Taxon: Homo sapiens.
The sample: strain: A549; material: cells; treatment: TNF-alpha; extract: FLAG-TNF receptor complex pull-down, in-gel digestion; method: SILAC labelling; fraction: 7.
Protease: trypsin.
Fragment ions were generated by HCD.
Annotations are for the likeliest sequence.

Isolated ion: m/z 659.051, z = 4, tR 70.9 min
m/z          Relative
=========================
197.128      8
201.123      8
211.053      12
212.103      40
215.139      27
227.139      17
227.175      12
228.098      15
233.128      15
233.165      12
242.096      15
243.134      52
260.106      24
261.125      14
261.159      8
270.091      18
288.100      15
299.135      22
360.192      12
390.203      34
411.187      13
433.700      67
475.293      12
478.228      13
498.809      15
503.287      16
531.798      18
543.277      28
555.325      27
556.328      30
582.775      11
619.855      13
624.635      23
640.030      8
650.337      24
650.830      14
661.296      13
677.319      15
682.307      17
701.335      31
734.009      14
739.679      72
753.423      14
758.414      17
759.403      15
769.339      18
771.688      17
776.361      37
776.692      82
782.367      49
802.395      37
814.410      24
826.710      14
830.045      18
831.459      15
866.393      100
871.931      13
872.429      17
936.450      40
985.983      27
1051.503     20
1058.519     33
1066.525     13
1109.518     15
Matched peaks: y8 at 1066.525 | y12^2+ at 814.410 | y12^3+ at 543.277 | y13^2+ +D at 871.931 | y14^2+ +E at 936.450 | y14^3+ at 624.635 | y15^2+ +V at 985.983 | y16^2+ +M at 1051.503 | y16^3+ at 701.335 | y17^3+ +D at 739.679 | y18^3+ +Q at 782.367 | y13^2+ 13C at 872.429
ID: [+43.0058]-NMQDMVEDYRNKYEDEINKR (very likely)
PTMs: carbamylation on the N-terminus; Formula: C108H169N33O40S2; Observed mass: 2632.175 Da; Residues the ladder does not order: N1-M2, Y9-K12, Y13-R20